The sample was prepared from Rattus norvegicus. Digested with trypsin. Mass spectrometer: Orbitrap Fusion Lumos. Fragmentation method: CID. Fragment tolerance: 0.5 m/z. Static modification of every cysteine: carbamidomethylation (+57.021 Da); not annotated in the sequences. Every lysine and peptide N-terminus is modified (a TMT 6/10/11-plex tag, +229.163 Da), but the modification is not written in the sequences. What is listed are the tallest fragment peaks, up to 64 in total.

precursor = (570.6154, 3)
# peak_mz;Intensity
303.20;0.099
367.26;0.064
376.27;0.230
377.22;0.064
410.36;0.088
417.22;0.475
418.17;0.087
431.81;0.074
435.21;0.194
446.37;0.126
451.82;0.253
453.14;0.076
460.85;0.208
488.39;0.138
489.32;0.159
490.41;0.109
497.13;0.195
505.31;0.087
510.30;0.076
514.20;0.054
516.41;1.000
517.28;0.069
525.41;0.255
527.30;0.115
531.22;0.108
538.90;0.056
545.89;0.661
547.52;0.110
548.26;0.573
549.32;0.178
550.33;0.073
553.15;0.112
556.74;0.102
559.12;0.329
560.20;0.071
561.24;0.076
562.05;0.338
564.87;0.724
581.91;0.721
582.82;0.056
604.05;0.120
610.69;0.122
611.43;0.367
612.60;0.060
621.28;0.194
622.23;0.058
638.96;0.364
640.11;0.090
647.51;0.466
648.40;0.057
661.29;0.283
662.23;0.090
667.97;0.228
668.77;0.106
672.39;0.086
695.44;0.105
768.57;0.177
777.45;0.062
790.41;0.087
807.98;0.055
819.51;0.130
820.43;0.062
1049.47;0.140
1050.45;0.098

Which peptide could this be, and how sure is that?
SPEEFTEIMNQR [99%]

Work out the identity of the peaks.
{"y2": 303.20, "y3": 417.22, "y3 13C": 418.17, "y7^2": 446.37, "b6-H2O^2": 451.82, "b6^2": 460.85, "b7-H2O^2": 516.41, "b7^2 or b3-H2O": 525.41, "y4-NH3": 531.22, "y4": 548.26, "y4 13C": 549.32, "precursor-H2O^3": 564.87, "b8^2": 581.91, "b9^2": 647.51, "y5": 661.29, "y5 13C": 662.23, "b4": 672.39, "b10-H2O^2": 695.44, "b11^2": 768.57, "y6": 790.41, "b5": 819.51, "b5 13C": 820.43, "b7": 1049.47, "b7 13C": 1050.45}

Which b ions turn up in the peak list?
b4, b5, b6, b7, b8, b9 and b11.

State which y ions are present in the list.
y2, y3, y4, y5, y6 and y7.

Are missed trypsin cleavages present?
Count: 0.

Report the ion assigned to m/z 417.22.
At m/z 417.22: y3, corresponding to the last 3 residues (NQR), charge 1+.